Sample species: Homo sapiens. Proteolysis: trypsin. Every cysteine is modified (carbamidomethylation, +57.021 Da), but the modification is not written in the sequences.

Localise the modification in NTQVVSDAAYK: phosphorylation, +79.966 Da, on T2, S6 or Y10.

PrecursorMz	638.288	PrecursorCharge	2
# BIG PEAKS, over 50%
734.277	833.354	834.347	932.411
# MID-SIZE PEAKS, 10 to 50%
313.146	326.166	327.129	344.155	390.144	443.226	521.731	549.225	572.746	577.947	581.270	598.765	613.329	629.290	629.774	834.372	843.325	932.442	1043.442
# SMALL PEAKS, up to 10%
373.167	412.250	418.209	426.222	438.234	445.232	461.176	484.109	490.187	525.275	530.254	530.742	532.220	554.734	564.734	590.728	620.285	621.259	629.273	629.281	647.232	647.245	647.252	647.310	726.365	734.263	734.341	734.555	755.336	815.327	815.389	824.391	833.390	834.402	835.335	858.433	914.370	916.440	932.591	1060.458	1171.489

For y2 at 390.144, y3 at 461.176 and y5 at 647.245, Y10 gives a match and placement on S6 gives none. y6 at 734.277, y7 at 833.354 and y8 at 932.411 can be matched with the modification on Y10, but not with it on T2. Site = Y10; peptide = NTQVVSDAAY(ph)K.

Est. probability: 0.99
Peak identities: y7 833.354; y6 734.277; y8 932.411; y9-H2O 2+ 521.731; p-NH3 2+ 629.774; b3-NH3 327.129; y9-NH3 1043.442; b4 443.226; y2 390.144; b3 344.155; y10 2+ 581.270; y10-NH3 2+ 572.746; y3 461.176; p-H2O 2+ 629.281; y5 647.245; b5-NH3 525.275; y4 532.220; y9 2+ 530.742; y9 1060.458; y7-H2O 815.327; b8 815.389